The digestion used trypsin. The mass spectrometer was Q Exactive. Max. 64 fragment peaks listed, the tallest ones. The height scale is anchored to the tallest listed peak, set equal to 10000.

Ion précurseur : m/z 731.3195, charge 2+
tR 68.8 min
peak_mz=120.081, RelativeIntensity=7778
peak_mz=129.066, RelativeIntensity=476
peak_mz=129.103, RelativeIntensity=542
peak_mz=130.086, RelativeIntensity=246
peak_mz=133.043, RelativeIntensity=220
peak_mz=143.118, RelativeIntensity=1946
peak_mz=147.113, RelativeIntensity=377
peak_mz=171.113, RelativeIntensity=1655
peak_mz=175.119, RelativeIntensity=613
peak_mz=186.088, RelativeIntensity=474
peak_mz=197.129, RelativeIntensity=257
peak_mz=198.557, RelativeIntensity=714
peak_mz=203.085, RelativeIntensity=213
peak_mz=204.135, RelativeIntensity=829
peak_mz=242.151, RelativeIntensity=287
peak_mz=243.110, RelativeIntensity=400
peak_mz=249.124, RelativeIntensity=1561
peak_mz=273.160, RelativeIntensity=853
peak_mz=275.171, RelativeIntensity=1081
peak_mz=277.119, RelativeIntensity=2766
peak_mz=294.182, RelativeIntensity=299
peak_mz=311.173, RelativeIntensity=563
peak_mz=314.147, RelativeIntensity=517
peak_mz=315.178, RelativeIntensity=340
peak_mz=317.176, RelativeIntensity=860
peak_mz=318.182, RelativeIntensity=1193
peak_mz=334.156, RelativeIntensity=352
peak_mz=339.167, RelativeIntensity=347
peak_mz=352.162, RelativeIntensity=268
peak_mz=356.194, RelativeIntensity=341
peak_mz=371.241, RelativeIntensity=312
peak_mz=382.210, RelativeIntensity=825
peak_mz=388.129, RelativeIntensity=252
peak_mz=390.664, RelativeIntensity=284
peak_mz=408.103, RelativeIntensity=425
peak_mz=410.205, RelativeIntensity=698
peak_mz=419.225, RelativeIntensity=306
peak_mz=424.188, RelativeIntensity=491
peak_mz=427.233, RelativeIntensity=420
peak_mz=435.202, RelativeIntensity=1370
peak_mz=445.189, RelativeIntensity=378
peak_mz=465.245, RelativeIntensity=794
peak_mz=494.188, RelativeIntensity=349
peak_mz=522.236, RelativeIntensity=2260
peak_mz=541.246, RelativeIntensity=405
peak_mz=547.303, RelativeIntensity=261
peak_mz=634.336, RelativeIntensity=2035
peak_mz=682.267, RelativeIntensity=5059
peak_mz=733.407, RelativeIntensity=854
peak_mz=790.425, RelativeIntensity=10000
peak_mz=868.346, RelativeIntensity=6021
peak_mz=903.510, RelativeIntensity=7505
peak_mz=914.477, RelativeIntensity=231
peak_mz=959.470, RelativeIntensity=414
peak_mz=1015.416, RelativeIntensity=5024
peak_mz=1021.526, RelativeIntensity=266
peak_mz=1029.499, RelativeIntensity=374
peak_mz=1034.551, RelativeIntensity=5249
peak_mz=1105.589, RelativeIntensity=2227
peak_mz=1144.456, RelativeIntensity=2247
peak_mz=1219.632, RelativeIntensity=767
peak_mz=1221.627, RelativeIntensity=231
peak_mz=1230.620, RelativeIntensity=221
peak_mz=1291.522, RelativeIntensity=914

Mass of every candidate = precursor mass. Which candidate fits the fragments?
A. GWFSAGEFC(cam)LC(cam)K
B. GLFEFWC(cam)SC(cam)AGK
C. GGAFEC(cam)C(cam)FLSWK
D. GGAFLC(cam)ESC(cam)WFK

Chosen: B (GLFEFWC(cam)SC(cam)AGK). Counting the matched b and y ions gives 1 for A, 12 for B, 2 for C and 3 for D.

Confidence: 99%
Peak identities:
ion	m/z
F immonium	120.081
int. AG	129.066
y1-H2O	129.103
y1-NH3	130.086
C(cam) immonium	133.043
a2	143.118
y1	147.113
b2	171.113
y2	204.135
int. FE-CO	249.124
y3	275.171
int. FE	277.119
b3	318.182
int. FW	334.156
int. C(cam)SC(cam)	408.103
int. FEF	424.188
y4	435.202
int. FWC(cam)	494.188
y5	522.236
y6	682.267
y7	868.346
y8	1015.416
y9	1144.456
y10	1291.522
Further peaks fit a co-eluting peptide: LGANAMLGVSMAVAR [z=2] - y1 175.119, b3 242.151, b4 356.194, b5 427.233, y5 547.303, y6 634.336, y7 733.407, y8 790.425, y9 903.510, b10 914.477, y10 1034.551, y11 1105.589, y12 1219.632